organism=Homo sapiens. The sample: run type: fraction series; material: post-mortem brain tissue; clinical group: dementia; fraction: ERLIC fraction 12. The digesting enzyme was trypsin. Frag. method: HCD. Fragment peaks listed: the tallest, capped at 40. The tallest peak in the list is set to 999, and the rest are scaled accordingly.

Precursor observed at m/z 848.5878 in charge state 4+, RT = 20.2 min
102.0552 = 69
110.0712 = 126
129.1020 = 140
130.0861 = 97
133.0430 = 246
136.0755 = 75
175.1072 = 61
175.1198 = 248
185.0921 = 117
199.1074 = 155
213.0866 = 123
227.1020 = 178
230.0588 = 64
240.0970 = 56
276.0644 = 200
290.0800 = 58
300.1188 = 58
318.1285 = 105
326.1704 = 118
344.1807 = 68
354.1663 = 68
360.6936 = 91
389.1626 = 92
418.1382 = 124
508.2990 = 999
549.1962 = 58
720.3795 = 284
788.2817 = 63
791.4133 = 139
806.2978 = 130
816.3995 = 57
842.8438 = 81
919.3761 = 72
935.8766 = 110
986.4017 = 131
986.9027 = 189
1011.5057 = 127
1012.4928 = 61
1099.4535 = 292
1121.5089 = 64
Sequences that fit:
  TTDAC(cam)EQLC(cam)DPETGEC(cam)SC(cam)HEGYAPDPVHR	0.99
Modifications: carbamidomethylation on C5, carbamidomethylation on C9, carbamidomethylation on C16 and carbamidomethylation on C18; Formula: C135H203N41O54S4; Protein: Astrotactin-2 (ASTN2, O75129); Position in protein: 518-546; Stretches of unproven order: T1-D3, E6-Q7, C9-D10, P11-E12, G14-E15, C16-E20, G21-Y22, P24-D25, P26-H28
Peak identities: [(102.06, "imm. E"), (110.07, "imm. H"), (133.04, "imm. C(cam)"), (136.08, "imm. Y"), (175.11, "a2"), (175.12, "y1"), (185.09, "b2-H2O"), (199.11, "int. PE-CO"), (213.09, "int. DP"), (227.10, "int. PE"), (276.06, "int. C(cam)D"), (290.08, "int. C(cam)E"), (300.12, "b3-H2O"), (318.13, "b3"), (360.69, "y6(2+)"), (389.16, "b4"), (418.14, "int. C(cam)EQ"), (508.30, "y4"), (549.20, "b5"), (720.38, "y6"), (788.28, "b7-H2O"), (791.41, "y7"), (806.30, "b7"), (842.84, "y14(2+)"), (919.38, "b8"), (935.88, "y16(2+)"), (986.40, "y17(2+)"), (986.90, "y17(2+)+i"), (1011.51, "y9"), (1099.45, "y19(2+)")]